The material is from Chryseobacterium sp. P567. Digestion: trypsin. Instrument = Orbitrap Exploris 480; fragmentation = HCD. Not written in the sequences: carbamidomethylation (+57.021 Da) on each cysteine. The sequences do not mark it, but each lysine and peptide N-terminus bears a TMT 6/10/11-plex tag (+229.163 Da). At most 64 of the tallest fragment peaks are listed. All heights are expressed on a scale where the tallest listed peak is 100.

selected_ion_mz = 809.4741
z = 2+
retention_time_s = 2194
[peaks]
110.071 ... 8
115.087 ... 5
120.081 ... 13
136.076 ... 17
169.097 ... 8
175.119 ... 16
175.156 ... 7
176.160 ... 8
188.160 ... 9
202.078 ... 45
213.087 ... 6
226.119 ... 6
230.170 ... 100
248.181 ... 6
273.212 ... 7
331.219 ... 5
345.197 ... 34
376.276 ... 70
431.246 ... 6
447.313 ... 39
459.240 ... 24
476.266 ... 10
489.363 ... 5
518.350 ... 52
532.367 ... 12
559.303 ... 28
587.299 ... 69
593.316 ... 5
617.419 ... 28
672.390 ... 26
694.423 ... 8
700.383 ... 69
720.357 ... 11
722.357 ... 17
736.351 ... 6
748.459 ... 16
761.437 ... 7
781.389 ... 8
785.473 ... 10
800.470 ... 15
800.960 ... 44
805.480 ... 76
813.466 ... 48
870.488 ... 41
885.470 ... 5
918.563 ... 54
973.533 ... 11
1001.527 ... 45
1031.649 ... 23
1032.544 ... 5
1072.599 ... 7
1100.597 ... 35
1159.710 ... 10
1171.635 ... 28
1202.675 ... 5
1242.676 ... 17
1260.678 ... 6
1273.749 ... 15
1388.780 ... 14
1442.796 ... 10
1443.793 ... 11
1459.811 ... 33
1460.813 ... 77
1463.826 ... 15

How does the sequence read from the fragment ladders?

Precursor (2+) at m/z 809.4741: neutral mass 1616.934 Da.

y series | from C-terminus | start H2O + H+ (19.018):
y1 376.276: +357.258 = K(+229.16)
y2 447.313: +71.037 = A
y3 518.350: +71.037 = A
y4 617.419: +99.069 = V
y5 748.459: +131.040 = M
y6 805.480: +57.021 = G
y7 918.563: +113.083 = L/I
y8 1031.649: +113.086 = L/I
y9 1159.710: +128.061 = Q
y10 1273.749: +114.039 = N
Delta mass, final y ion to intact peptide (MH+): 344.19 = D with the terminal +229.16

b ladder from the N-terminus, baseline proton = 1.007:
b1 345.197: +344.190 = D with the terminal +229.16
b2 459.240: +114.043 = N
b3 587.299: +128.059 = Q
b4 700.383: +113.084 = L/I
b5 813.466: +113.083 = L/I
b6 870.488: +57.022 = G
b7 1001.527: +131.039 = M
b8 1100.597: +99.070 = V
b9 1171.635: +71.038 = A
b10 1242.676: +71.041 = A
End of the b ladder to MH+ - H2O: 357.25 = K(+229.16)

Calculated mass 1616.933 Da; matched peptide DNQLLGMVAAK. The steps do not tell L from I, so the letters chosen there are not shown by the ladders.

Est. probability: 99%
What each peak is: intact tag 230.170, b1 345.197, y1 376.276, a2 431.246, y2 447.313, b2 459.240, y3 518.350, a3 559.303, b3 587.299, y4 617.419, a4 672.390, b4 700.383, y5 748.459, a5 785.473, precursor-H2O++ 800.470, precursor-NH3++ 800.960, y6 805.480, b5 813.466, b6 870.488, y7 918.563, a7 973.533, b7 1001.527, y8 1031.649, a8 1072.599, b8 1100.597, y9 1159.710, b9 1171.635, b10 1242.676, y10 1273.749